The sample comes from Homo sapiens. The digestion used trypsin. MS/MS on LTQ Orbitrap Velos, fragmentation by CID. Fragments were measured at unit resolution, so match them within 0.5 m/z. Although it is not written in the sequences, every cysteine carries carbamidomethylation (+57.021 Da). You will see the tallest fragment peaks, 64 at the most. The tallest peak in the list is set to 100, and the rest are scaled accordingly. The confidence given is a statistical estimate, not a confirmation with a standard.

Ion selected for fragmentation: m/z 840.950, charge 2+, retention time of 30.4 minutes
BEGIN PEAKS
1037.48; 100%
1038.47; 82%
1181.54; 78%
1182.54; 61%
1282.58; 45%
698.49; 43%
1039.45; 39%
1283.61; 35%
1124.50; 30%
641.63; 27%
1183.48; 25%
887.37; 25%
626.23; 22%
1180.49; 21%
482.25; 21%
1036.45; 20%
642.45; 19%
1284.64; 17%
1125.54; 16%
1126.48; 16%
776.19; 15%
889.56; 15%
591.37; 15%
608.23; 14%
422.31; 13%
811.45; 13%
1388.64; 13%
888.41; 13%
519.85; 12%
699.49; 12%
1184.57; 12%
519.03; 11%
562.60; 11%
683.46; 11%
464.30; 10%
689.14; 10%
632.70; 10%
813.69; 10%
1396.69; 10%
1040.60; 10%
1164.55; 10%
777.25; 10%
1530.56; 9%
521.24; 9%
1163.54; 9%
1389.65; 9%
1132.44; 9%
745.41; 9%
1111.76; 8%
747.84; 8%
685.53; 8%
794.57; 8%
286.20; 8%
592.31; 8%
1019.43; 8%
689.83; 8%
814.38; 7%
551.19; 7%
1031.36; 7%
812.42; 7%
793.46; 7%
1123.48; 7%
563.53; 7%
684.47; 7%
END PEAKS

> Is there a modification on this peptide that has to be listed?
Yes, the peptide bears a SILAC label on K11 and a SILAC label on K16.

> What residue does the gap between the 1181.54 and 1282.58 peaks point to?
The residue matching the gap of 101.04 is threonine (T), residue mass 101.05.

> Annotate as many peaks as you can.
286.20 = b3 | 422.31 = y4 | 482.25 = b5-H2O | 551.19 = y5 | 591.37 = y11++ | 626.23 = b7-H2O | 683.46 = y6 | 698.49 = y13++ | 747.84 = y14++ | 793.46 = y7-H2O | 811.45 = y7 | 812.42 = y7 iso1 | 1019.43 = y9-H2O | 1037.48 = y9 | 1038.47 = y9 iso1 | 1124.50 = y10 | 1125.54 = y10 iso1 | 1163.54 = y11-H2O | 1164.55 = y11-NH3 | 1181.54 = y11 | 1182.54 = y11 iso1 | 1282.58 = y12 | 1283.61 = y12 iso1 | 1388.64 = b13 | 1389.65 = b13 iso1 | 1530.56 = b15

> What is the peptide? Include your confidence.
EGVLTGSPEQK(+4)EEAAK(+4) [99%]

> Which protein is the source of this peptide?
Stalled ribosome sensor GCN1 (GCN1, Q92616), residues 2270 to 2285.

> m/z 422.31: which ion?
m/z 422.31 is due to y4, that is, the last 4 residues (EAAK), charge 1+.